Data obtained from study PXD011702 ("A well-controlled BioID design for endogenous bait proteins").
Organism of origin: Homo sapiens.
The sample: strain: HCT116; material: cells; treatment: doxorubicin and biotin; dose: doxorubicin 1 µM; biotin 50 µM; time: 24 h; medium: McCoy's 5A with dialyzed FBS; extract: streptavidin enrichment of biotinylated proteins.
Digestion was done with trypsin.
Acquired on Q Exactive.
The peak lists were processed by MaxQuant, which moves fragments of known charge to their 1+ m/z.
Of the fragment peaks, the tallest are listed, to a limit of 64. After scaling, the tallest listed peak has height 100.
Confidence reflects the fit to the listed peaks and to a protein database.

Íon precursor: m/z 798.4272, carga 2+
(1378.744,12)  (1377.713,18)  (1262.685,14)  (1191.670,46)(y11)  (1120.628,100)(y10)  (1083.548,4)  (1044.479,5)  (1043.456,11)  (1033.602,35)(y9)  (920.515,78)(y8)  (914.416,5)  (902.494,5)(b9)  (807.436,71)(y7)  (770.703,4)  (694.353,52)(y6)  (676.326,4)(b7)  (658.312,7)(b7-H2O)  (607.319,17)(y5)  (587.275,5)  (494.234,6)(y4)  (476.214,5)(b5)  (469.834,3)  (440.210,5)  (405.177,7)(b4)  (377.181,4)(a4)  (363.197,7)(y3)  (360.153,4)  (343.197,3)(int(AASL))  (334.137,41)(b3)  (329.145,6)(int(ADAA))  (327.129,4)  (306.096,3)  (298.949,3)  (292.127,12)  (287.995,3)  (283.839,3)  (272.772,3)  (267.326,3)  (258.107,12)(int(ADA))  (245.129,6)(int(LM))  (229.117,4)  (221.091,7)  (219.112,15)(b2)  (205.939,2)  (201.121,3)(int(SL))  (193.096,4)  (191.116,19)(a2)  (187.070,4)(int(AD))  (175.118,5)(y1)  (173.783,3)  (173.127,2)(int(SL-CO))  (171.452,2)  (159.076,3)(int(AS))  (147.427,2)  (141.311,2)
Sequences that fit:
1. FADAASLLLSLMTSR [99%]
Molecular formula: C70H118N18O22S
Calculated mass: 1594.8389 Da
Mass error: +0.6 ppm
Intensity explained: 79%
Protein match: Nuclear pore complex protein Nup85 (NUP85, Q9BW27)
Species: Homo sapiens
Precursor neutral mass: 1594.840 Da
Residues the ladder does not order: F1-A2, T13-S14